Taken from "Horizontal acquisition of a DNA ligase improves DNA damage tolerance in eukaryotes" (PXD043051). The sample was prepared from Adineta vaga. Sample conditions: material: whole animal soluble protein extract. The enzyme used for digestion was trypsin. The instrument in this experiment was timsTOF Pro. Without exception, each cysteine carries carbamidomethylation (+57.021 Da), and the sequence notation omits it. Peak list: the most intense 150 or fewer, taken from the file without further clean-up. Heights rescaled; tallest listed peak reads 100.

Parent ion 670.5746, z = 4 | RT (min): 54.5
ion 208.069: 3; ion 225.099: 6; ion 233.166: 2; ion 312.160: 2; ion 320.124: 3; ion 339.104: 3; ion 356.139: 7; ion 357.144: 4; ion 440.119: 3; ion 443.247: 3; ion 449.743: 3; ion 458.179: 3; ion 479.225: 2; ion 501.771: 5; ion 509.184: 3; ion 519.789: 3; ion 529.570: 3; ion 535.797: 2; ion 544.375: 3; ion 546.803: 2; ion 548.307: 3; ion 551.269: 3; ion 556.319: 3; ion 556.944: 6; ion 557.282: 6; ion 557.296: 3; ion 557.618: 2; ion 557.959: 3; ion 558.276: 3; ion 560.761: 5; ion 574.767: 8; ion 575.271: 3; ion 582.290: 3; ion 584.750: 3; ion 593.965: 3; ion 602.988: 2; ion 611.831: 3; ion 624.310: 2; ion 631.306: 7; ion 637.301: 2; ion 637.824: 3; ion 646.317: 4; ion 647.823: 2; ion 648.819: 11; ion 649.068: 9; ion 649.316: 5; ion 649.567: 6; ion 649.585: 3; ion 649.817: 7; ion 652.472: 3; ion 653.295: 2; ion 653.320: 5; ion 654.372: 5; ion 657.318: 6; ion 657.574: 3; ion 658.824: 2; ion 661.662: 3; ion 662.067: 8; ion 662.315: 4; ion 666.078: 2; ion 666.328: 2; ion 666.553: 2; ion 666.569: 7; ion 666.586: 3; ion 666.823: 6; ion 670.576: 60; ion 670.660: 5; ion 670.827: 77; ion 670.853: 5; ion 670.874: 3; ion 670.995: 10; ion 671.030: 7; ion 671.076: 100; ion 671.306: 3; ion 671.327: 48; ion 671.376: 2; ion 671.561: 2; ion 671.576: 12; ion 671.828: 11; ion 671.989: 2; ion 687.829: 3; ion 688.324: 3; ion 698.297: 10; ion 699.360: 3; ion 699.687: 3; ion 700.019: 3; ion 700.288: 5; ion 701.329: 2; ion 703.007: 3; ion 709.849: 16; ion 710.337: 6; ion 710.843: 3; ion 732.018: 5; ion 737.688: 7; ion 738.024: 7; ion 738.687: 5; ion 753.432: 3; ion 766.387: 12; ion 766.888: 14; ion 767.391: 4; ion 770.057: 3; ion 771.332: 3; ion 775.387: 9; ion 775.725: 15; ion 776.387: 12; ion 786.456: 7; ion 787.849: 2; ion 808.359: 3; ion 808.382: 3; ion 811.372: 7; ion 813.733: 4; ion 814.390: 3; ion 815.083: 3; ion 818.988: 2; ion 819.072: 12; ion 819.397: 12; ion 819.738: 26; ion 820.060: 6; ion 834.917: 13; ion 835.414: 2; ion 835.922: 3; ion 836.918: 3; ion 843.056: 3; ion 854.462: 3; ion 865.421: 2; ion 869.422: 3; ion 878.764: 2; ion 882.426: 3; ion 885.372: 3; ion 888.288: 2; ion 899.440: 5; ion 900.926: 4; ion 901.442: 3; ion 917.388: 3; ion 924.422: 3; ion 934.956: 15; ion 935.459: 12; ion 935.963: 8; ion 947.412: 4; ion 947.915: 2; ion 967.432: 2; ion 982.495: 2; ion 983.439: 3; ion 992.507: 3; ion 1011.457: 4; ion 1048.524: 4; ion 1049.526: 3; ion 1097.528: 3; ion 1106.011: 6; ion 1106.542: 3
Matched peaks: 786.456 is y_6; 501.771 is y_8 2+; 709.849 is y_11 2+; 766.387 is y_12 2+; 834.917 is y_13 2+; 556.944 is y_13 3+; 899.440 is y_14 2+; 934.956 is y_15 2+; 1048.524 is y_17 2+; 699.360 is y_17 3+; 1106.011 is y_18 2+; 737.688 is y_18 3+; 775.387 is y_19 3+; 356.139 is b_3; 698.297 is b_6; 811.372 is b_7; 882.426 is b_8; 1011.457 is b_9; 574.767 is b_10 2+; 631.306 is b_11 2+; 947.412 is b_16 2+; 637.301 is y_10-NH3 2+; 701.329 is y_11-NH3 2+; 982.495 is y_16-H2O 2+; 1097.528 is y_18-NH3 2+; 666.078 is precursor-H2O 4+; 666.328 is precursor-NH3 4+; 670.576 is precursor 4+; 357.144 is b_3 13C; 557.282 is y_13 3+ 13C; 557.618 is y_13 3+ 13C2; 575.271 is b_10 2+ 13C; 670.827 is precursor 4+ 13C; 738.024 is y_18 3+ 13C; 766.888 is y_12 2+ 13C; 767.391 is y_12 2+ 13C2; 775.725 is y_19 3+ 13C; 835.414 is y_13 2+ 13C; 835.922 is y_13 2+ 13C2; 935.459 is y_15 2+ 13C; 935.963 is y_15 2+ 13C2; 947.915 is b_16 2+ 13C
Peptide: AHM(+15.99)IDNIAEHLQQCTDQDIVRR - 0.90; or AH(+15.99)MIDNIAEHLQQCTDQDIVRR - 0.05
These differ only in where the modification sits.
Modified residues: oxidation on M3 | Elemental formula: C109H179N37O38S2 | Share of listed intensity explained: 40% | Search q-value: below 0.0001 | Precursor neutral mass: 2678.269 Da | Order taken from the database: A1-M3, Q12-C14, T15-D16, Q17-R22